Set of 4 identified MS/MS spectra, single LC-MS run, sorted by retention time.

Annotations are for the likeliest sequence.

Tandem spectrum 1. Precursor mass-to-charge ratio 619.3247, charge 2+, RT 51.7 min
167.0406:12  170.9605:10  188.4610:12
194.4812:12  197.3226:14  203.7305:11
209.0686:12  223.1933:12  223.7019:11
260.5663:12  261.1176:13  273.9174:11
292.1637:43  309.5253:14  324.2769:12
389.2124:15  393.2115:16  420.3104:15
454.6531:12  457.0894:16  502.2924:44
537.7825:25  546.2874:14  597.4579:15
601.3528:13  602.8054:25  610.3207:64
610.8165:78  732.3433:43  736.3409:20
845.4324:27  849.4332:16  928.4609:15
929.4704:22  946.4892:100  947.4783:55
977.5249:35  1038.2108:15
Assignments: y2 261.1176, b2 292.1637, y3 389.2124, b3 393.2115, y4 502.2924, b9^2 546.2874, precursor-H2O^2 610.3207, precursor-H2O^2 M+1 610.8165, y6 732.3433, b6 736.3409, y7 845.4324, b7 849.4332, y8-H2O 928.4609, b8 977.5249
Putative peptide: YKTIDDLKNQ, probability 0.99
Modifications: none | Matched intensity: 49% | Bonds covered: 7 of 9 | Protein: Keratin, type I cytoskeletal 10 (KRT10, P13645) | Residues: 200-209 | Species: Homo sapiens | Order not shown by the fragments: Y1-K2

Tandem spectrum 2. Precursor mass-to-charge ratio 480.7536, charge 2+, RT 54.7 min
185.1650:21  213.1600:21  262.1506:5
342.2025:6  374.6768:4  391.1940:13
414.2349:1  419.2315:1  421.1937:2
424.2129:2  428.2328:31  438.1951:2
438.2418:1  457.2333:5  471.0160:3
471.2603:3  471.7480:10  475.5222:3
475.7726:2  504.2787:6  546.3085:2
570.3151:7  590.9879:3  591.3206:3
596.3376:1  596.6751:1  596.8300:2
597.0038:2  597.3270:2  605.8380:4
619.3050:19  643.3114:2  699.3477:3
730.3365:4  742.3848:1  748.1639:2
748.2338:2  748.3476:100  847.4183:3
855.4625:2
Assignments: a2 185.1650, b2 213.1600, y2 262.1506, b3 342.2025, y6^2 374.6768, y3 391.1940, b7-H2O^2 419.2315, y7^2 424.2129, b7^2 428.2328, b4 457.2333, precursor-H2O^2 471.7480, y4 504.2787, b5 570.3151, y5 619.3050, b6 699.3477, y6-H2O 730.3365, y6 748.3476, y7 847.4183, b7 855.4625
Putative peptide: LVEDLERS, probability 0.99
Modifications: none | Matched intensity: 86% | Bonds covered: 7 of 7 | Protein: Apoptosis-associated speck-like protein containing a CARD (PYCARD, Q9ULZ3) | Residues: 188-195 | Species: Homo sapiens | Order not shown by the fragments: none

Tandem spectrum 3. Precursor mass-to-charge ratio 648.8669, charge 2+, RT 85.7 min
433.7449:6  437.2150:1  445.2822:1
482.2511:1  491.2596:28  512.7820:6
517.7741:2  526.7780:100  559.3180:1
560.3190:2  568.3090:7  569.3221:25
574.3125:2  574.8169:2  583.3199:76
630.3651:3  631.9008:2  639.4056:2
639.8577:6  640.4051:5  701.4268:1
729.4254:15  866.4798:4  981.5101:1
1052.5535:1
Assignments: b8^2 433.7449, HDAI internal 437.2150, b9-H2O^2 482.2511, b9^2 491.2596, b10-H2O^2 517.7741, b10^2 526.7780, b5 559.3180, y5 568.3090, b11-H2O^2 574.3125, b11-H2O^2 M+1 574.8169, b11^2 583.3199, precursor-H2O^2 639.8577, a7 701.4268, b7 729.4254, b8 866.4798, b9 981.5101, b10 1052.5535
Putative peptide: SRTLTAVHDAIL, probability 0.99
Modifications: none | Matched intensity: 85% | Bonds covered: 6 of 11 | Protein: Small ribosomal subunit protein eS7 (RPS7, P62081) | Residues: 119-130 | Species: Homo sapiens | Order not shown by the fragments: S1-T5, A6-V7

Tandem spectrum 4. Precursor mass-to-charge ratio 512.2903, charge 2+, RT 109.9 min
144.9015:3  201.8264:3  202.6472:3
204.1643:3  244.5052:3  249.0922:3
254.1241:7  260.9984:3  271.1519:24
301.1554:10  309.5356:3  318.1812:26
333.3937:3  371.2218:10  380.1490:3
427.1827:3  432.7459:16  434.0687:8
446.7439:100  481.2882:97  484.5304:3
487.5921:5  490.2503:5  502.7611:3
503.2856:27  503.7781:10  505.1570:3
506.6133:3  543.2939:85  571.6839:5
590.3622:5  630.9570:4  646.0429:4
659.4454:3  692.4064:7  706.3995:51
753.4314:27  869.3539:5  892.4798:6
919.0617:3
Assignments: b2-NH3 254.1241, b2 271.1519, y2 318.1812, b7^2 446.7439, b4 481.2882, precursor-H2O^2 503.2856, precursor-NH3^2 503.7781, y4 543.2939, b6 706.3995, y6 753.4314, b7 892.4798
Putative peptide: NRPIPQWI, probability 0.95
Modifications: none | Matched intensity: 77% | Bonds covered: 4 of 7 | Order not shown by the fragments: N1-R2, P3-I4, P5-Q6

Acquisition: The sample was taken from Homo sapiens. Sample details: material: peripheral blood mononuclear cells; clinical group: acute myeloid leukemia; extract: HLA-bound peptides (immunoprecipitation). The analysis was done without digesting the sample with a protease. Fragment ions were generated by CID.